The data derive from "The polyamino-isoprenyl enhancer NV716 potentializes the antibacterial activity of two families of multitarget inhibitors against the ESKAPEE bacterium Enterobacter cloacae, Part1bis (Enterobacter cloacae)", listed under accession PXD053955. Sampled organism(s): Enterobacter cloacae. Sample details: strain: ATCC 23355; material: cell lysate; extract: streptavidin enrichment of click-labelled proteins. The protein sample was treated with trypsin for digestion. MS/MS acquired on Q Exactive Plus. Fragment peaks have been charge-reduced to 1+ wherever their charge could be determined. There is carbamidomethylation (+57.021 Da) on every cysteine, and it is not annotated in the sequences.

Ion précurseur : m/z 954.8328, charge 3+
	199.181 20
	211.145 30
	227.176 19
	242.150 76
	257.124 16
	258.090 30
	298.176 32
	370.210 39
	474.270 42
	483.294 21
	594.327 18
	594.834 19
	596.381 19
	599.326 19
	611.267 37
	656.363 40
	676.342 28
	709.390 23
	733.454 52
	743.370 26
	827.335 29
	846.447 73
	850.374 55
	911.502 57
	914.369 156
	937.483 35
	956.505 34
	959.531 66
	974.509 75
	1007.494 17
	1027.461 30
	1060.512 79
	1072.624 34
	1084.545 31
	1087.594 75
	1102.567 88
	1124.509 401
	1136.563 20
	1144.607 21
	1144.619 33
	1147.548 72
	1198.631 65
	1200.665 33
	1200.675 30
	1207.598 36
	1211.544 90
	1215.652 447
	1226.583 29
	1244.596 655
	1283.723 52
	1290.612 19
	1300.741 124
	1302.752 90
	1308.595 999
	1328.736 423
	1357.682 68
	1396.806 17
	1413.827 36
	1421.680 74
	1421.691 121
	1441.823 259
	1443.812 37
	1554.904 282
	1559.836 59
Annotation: 611.267 = y5 | 827.335 = y7 +SE | 914.369 = y8 +S | 1027.461 = y9 +I | 1124.509 = y10 +P | 1211.544 = y11 +S | 1308.595 = y12 +P | 1421.680 = y13 +L | 242.150 = b2 +LQ | 370.210 = b3 +Q | 483.294 = b4 +L | 596.381 = b5 +I | 1144.607 = b10 | 1215.652 = b11 +A | 1328.736 = b12 +L | 1441.823 = b13 +I | 1554.904 = b14 +L | 850.374 = y8-CH4SO | 1060.512 = y10-CH4SO | 1147.548 = y11-CH4SO | 1244.596 = y12-CH4SO | 1357.682 = y13-CH4SO | 1198.631 = b11-NH3 | 599.326 = b11-H2O²⁺ | 656.363 = b12-NH3²⁺ | 1300.741 = a12 | 1413.827 = a13 | 199.181 = internal-LI-CO | 211.145 = internal-LP | 227.176 = internal-LI | 257.124 = internal-QQ | 298.176 = internal-LPS
First choice: LQQLIHPGQEALILPSPISSEM[+15.9949]SAMR
Probability correct: 0.60
Other candidates: LQQLIHPGQEALILPSPISSEMSAM[+15.9949]R (0.40)